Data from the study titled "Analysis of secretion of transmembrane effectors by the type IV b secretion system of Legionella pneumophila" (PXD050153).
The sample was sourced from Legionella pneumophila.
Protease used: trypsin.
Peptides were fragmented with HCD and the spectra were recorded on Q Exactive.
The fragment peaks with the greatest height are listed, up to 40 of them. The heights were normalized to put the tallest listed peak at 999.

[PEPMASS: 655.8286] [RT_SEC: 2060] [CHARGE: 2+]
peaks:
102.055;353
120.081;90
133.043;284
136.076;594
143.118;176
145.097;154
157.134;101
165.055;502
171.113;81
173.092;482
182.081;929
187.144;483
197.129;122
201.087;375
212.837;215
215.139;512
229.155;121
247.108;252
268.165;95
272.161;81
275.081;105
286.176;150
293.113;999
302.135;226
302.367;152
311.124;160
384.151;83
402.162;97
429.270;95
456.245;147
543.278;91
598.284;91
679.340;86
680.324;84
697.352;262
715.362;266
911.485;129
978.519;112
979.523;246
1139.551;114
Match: TLVNDTAITAEY (very likely, 90%)
Mods: none; Error: +1.9 ppm; Bonds covered: 5 of 11; Precursor neutral mass: 1309.643 Da; Order taken from the database: T1-L2, V3-D5, T6-A7, I8-A10
Matched peaks: 182.081: y1, 311.124: y2, 215.139: b2, 543.278: b5, 715.362: b7, 293.113: y2-H2O, 197.129: b2-H2O, 697.352: b7-H2O, 911.485: b9-H2O, 187.144: a2, 145.097: int. TA-CO, 173.092: int. TA, 201.087: int. AE, 268.165: int. TAI-H2O, 286.176: int. TAI, 302.135: int. TAE, 402.162: int. NDTA, 102.055: E immonium, 136.076: Y immonium